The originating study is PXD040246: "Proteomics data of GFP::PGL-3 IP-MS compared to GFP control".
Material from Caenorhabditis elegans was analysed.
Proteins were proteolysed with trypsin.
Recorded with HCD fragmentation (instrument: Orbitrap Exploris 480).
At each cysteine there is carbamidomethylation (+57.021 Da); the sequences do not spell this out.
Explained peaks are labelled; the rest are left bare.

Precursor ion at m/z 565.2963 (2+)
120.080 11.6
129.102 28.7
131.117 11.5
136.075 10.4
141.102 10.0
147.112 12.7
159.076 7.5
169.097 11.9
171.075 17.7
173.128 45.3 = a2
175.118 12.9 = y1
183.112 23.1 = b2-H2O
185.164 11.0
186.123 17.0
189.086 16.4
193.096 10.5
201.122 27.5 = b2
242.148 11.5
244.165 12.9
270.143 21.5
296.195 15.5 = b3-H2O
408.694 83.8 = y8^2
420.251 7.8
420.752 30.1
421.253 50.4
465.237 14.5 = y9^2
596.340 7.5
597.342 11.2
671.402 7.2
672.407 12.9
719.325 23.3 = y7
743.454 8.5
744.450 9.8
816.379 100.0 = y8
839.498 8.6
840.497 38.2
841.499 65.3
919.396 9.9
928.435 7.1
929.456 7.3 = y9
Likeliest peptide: VTLPGGSDVER
Estimated confidence: fairly high
Runners-up: none close
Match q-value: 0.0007; Species: Caenorhabditis elegans; Precursor neutral mass: 1128.578 Da; Order not fixed by the main ion series: V1-T2, G5-E10